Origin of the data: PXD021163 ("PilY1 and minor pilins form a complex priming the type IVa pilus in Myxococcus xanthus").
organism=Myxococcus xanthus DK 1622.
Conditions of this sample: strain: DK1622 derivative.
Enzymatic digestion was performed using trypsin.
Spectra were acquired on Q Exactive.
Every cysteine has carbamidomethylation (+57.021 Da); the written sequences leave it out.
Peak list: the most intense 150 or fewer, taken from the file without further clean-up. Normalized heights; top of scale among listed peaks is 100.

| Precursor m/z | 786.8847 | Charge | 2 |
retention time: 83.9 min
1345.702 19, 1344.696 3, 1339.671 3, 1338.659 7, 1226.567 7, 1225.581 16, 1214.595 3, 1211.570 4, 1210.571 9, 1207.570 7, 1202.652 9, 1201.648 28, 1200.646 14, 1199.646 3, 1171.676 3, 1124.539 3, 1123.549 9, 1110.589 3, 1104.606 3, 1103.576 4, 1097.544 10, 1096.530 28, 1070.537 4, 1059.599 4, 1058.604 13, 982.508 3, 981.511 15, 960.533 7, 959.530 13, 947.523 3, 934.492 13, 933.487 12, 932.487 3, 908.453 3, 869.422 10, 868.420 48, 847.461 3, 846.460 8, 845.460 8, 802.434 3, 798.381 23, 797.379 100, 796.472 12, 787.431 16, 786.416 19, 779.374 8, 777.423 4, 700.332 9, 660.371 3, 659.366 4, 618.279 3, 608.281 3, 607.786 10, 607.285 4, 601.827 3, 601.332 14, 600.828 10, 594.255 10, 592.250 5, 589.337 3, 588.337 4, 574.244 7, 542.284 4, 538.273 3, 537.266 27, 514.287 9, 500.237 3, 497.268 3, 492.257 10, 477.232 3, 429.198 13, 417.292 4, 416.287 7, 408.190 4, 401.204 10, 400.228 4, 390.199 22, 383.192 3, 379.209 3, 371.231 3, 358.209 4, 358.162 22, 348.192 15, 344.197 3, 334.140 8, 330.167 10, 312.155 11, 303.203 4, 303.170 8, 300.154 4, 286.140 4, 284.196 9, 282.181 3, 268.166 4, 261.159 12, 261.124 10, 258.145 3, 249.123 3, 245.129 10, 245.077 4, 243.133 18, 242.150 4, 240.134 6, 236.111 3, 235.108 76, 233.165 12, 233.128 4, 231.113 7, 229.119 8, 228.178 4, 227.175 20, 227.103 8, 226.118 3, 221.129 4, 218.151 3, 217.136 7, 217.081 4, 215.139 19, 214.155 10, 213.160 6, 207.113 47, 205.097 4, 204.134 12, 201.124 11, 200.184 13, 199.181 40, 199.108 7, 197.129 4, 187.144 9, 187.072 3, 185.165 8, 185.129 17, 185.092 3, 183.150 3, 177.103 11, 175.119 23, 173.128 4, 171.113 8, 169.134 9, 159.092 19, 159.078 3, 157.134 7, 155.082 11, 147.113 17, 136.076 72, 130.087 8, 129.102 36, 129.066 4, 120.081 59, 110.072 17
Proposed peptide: YALEDLAPYFGEGK - very strong
Mods: none
Elemental formula: C74H105N15O23
Precursor mass error: +2.6 ppm
Share of listed intensity explained: 53%
Cleavages seen: 11 of 13
Protein's organism: Myxococcus xanthus
Matched peaks: {"120.081": "imm. F", "129.102": "y1-H2O", "130.087": "y1-NH3", "136.076": "imm. Y", "147.113": "y1", "157.134": "int. AL-CO", "159.078": "int. GE-CO", "177.103": "int. FG-CO", "185.129": "int. AL", "187.072": "int. GE", "201.124": "int. DL-CO", "204.134": "y2", "205.097": "int. FG", "207.113": "a2", "215.139": "int. LE-CO", "217.081": "int. ED-CO", "229.119": "int. DL", "233.128": "int. PY-CO", "235.108": "b2", "236.111": "b2 13C", "243.133": "int. LE", "245.077": "int. ED", "261.124": "int. PY", "282.181": "int. LAP", "300.154": "int. DLA", "334.140": "int. FGE", "348.192": "b3", "358.162": "int. LED", "390.199": "y4", "408.190": "int. PYF", "429.198": "int. ALED", "477.232": "b4", "537.266": "y5", "538.273": "y5 13C", "594.255": "int. PYFGE", "700.332": "y6", "779.374": "y7-H2O", "797.379": "y7", "798.381": "y7 13C", "868.420": "y8", "869.422": "y8 13C", "981.511": "y9", "982.508": "y9 13C", "1096.530": "y10", "1207.570": "y11-H2O", "1225.581": "y11", "1338.659": "y12", "1339.671": "y12 13C"}
Probable second peptide in the scan: LIGSPGLSWAGDLGVK, 2+, precursor 785.43. Ions: b2 227.175, b3 284.196, y3 303.203, b4 371.231, y4 416.287, y6 588.337, y9 932.487, y12 1199.646